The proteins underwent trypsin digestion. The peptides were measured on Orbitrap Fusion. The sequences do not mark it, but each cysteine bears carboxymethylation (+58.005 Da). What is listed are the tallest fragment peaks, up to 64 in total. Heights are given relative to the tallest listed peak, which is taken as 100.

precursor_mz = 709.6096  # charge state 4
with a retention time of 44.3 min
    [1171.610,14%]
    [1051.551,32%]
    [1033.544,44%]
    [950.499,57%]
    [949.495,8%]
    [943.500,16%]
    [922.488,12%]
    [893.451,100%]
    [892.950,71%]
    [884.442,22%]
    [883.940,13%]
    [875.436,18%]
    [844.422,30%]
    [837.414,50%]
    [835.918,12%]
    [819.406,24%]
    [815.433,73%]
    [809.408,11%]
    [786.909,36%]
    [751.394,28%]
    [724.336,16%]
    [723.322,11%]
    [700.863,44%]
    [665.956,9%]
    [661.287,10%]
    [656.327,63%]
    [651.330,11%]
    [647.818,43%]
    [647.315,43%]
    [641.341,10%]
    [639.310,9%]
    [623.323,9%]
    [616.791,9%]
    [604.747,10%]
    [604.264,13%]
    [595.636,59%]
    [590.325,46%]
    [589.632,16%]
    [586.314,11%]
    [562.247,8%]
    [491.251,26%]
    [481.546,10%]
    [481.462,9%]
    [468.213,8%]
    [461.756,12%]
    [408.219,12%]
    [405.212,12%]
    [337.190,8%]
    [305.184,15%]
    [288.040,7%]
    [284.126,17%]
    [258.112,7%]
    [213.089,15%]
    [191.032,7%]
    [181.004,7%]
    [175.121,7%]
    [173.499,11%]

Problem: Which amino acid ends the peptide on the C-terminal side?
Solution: Residue: lysine (K).

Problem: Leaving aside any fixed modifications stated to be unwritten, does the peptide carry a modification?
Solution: No, none.

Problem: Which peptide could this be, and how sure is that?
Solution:
#1 AGELEHSLLTPDATTQNNKPQVGEGTK - very high, 99%

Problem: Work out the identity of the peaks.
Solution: [(213.089, "PD internal"), (258.112, "b3"), (284.126, "PDA internal"), (305.184, "y3"), (408.219, "y8++"), (491.251, "y5"), (586.314, "y11++"), (590.325, "y6"), (595.636, "y17+++"), (623.323, "b12-H2O++"), (641.341, "y12-H2O++"), (700.863, "y13++"), (724.336, "b7"), (751.394, "y14++"), (786.909, "y15++"), (815.433, "y8"), (819.406, "b8-H2O"), (835.918, "y16-NH3++"), (837.414, "b8"), (844.422, "y16++"), (883.940, "y17-H2O++"), (884.442, "y17-NH3++"), (892.950, "y17++"), (893.451, "y17++ isotope"), (950.499, "b9"), (1033.544, "b10-H2O"), (1051.551, "b10"), (1171.610, "y11")]

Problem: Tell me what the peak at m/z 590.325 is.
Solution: At m/z 590.325 the ion is y6, which denotes the last 6 residues (VGEGTK), charge 1+.

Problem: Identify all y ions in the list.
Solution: y3, y5, y6, y8, y11, y13, y14, y15, y16 and y17.